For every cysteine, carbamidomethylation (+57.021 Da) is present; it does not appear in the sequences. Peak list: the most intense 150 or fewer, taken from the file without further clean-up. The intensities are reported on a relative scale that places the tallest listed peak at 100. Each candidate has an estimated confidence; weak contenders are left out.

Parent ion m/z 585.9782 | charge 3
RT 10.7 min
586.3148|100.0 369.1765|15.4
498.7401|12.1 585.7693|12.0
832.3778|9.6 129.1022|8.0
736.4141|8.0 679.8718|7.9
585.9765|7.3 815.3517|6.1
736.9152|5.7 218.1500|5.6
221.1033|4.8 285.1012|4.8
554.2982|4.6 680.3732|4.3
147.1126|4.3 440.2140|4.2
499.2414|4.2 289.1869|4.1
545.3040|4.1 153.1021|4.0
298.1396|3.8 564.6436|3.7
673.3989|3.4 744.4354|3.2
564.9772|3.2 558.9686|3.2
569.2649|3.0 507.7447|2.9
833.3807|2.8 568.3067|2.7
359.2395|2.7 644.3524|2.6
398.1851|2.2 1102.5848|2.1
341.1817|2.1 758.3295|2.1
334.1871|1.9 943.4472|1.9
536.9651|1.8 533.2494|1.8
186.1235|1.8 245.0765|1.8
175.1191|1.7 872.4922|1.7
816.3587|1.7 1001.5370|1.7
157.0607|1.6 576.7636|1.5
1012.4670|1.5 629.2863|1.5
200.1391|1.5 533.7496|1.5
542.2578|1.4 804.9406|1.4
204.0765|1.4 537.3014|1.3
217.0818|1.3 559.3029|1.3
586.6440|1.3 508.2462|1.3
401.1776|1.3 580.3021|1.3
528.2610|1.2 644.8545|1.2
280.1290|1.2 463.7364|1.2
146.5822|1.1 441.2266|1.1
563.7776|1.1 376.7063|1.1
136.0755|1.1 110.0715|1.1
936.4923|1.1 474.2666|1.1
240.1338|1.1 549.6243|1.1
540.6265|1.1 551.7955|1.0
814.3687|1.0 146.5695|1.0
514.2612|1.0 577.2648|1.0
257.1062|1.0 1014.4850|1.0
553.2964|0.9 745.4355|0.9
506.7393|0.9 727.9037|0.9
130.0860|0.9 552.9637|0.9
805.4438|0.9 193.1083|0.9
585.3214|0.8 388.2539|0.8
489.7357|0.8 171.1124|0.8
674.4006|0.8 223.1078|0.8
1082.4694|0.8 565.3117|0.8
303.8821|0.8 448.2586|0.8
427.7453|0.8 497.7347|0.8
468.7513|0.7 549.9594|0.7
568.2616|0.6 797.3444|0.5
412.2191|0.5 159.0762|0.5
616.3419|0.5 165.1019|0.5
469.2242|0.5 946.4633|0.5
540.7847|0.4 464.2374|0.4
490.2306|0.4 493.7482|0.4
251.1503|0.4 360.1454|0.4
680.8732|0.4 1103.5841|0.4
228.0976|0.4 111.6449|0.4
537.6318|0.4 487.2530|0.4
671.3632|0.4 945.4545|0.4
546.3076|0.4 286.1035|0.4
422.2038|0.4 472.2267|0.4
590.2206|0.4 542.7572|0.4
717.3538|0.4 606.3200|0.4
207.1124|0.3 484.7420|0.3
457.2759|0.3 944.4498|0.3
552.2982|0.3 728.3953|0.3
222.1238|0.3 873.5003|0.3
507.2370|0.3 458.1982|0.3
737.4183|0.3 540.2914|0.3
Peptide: M[Oxidation]HLAGKTEQAKADLAR
Certainty: secure
Alternative assignments: n/a
Modifications: oxidation on M1; Molecular formula: C73H126N24O24S; Precursor error: +1.7 ppm; Matched intensity: 26%; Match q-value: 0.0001; Organism: Homo sapiens; Order taken from the database: G5-K6, L14-A15
Annotation: 110.07 -> immonium H; 175.12 -> y1; 221.10 -> b2-CH4SO; 257.11 -> a2; 285.10 -> b2; 286.10 -> b2 isotope; 334.19 -> b3-CH4SO; 359.24 -> y3; 398.19 -> b3; 427.75 -> y8-H2O++; 441.23 -> a4; 469.22 -> b4; 474.27 -> y4; 487.25 -> KTEQ internal; 536.97 -> y15+++; 537.30 -> y15+++ isotope; 537.63 -> y15+++ 2nd isotope; 545.30 -> y5; 546.31 -> y5 isotope; 551.80 -> y10++; 552.30 -> y10++ isotope; 564.64 -> parent-CH4SO+++; 564.98 -> parent-CH4SO+++ isotope; 565.31 -> parent-CH4SO+++ 2nd isotope; 580.30 -> parent-NH3+++; 585.98 -> parent+++; 644.35 -> y12++; 644.85 -> y12++ isotope; 671.36 -> y13-NH3++; 673.40 -> y6; 674.40 -> y6 isotope; 679.87 -> y13++; 680.37 -> y13++ isotope; 680.87 -> y13++ 2nd isotope; 727.90 -> y14-NH3++; 736.41 -> y14++; 736.92 -> y14++ isotope; 737.42 -> y14++ 2nd isotope; 744.44 -> y7; 745.44 -> y7 isotope; 804.94 -> y15++; 805.44 -> y15++ isotope; 872.49 -> y8; 873.50 -> y8 isotope; 1001.54 -> y9; 1102.58 -> y10; 1103.58 -> y10 isotope

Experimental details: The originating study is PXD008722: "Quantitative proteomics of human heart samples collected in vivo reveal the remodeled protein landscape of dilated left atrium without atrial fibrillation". The analysed material came from Homo sapiens. Conditions of this sample: material: right atrium biopsy; clinical group: mitral valve regurgitation; fraction: 8. The digest was prepared with trypsin. Data were collected with HCD fragmentation on Q Exactive.